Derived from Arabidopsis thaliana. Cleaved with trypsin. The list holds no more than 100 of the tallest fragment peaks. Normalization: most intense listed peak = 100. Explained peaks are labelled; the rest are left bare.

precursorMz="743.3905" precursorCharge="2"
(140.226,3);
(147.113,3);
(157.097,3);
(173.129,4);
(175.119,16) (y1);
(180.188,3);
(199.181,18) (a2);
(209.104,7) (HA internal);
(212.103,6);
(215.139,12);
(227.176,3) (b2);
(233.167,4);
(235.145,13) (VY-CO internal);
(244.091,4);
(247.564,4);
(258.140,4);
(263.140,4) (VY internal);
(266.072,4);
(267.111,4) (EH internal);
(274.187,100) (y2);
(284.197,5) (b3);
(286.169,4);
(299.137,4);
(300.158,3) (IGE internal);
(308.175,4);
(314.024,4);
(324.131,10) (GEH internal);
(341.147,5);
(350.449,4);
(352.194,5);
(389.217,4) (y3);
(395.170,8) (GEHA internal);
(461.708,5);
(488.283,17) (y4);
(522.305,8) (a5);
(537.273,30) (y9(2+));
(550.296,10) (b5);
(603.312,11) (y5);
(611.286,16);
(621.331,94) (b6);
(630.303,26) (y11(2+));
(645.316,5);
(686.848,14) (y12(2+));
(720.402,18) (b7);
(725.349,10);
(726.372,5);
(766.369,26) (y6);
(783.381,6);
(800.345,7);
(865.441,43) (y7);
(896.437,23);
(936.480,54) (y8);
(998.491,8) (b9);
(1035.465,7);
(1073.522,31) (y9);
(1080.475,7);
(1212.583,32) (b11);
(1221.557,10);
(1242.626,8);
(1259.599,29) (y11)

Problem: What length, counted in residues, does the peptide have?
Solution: Number of residues: 13.

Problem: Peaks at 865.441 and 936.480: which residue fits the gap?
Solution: The match is alanine (A): gap 71.039, residue mass 71.037.

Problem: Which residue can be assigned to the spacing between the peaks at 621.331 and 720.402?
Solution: Difference 99.071, in line with valine (V) (residue mass 99.068).

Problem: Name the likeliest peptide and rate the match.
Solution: LIGEHAVYDVDVR (confidence 99%)

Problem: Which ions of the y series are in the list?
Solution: y1, y2, y3, y4, y5, y6, y7, y8, y9, y11 and y12.

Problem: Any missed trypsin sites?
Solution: No missed cleavages.

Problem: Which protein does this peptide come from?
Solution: Enhancer of mRNA-decapping protein 4 (VCS, Q9LTT8), residues 163 to 175; number of other genes with the same peptide: 3.